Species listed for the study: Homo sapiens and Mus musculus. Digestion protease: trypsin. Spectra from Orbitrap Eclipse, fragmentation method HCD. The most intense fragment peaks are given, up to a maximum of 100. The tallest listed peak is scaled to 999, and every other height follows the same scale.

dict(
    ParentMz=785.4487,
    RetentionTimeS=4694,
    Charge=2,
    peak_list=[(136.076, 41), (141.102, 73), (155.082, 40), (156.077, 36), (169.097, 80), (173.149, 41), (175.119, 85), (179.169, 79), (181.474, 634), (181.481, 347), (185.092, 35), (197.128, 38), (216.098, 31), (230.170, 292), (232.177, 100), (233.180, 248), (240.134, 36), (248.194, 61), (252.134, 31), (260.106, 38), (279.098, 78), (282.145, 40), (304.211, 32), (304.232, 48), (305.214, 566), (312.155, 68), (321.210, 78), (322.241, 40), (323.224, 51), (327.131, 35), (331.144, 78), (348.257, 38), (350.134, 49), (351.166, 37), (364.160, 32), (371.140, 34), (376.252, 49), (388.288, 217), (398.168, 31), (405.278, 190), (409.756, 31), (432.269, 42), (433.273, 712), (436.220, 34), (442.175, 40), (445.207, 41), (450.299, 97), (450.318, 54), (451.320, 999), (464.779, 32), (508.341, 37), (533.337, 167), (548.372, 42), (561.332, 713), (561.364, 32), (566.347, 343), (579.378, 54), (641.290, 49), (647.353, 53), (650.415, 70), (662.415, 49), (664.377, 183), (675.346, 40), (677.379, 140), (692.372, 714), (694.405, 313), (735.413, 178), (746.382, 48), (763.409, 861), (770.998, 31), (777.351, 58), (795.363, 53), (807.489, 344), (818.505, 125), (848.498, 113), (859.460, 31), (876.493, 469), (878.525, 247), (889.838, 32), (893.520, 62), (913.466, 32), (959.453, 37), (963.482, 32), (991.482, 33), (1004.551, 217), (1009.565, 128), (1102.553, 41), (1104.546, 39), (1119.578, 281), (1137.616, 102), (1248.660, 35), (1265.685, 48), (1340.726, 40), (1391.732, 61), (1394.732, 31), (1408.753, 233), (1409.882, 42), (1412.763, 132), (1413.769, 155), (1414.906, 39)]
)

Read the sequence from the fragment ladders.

The precursor at m/z 785.4487 with charge 2+ has a neutral mass of 1568.883 Da.

y series, read from the C-terminus, beginning at water plus a proton (19.018):
y1 451.320: +432.302 = K(+304.21)
y2 566.347: +115.027 = D
y3 694.405: +128.058 = Q
y4 807.489: +113.084 = L/I
y5 878.525: +71.036 = A
y6 1009.565: +131.040 = M
y7 1137.616: +128.051 = Q
Mass difference, last y ion to MH+: 432.27 = Q with the terminal +304.21

From the N-terminus, the b series, with one proton (1.007) as its origin:
b1 433.273: +432.266 = Q with the terminal +304.21
b2 561.332: +128.059 = Q
b3 692.372: +131.040 = M
b4 763.409: +71.037 = A
b5 876.493: +113.084 = L/I
b6 1004.551: +128.058 = Q
b7 1119.578: +115.027 = D
Between the last b ion and the whole peptide (MH+ - H2O): 432.30 = K(+304.21)

Answer: the peptide is [TMTpro]-QQMALQDK[TMTpro], with calculated mass 1568.884 Da. Caveat: nothing in these steps tells L from I.

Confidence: almost certain, 99%
What each peak is:
int. QM 260.106
tag ion 305.214
int. QMA 331.144
a1 405.278
b1 433.273
y1 451.320
a2 533.337
b2 561.332
y2 566.347
a3 664.377
b3-NH3 675.346
y3-NH3 677.379
b3 692.372
y3 694.405
a4 735.413
b4-NH3 746.382
b4 763.409
y4 807.489
a5 848.498
b5-NH3 859.460
b5 876.493
y5 878.525
b6 1004.551
y6 1009.565
b7-NH3 1102.553
b7 1119.578
y7 1137.616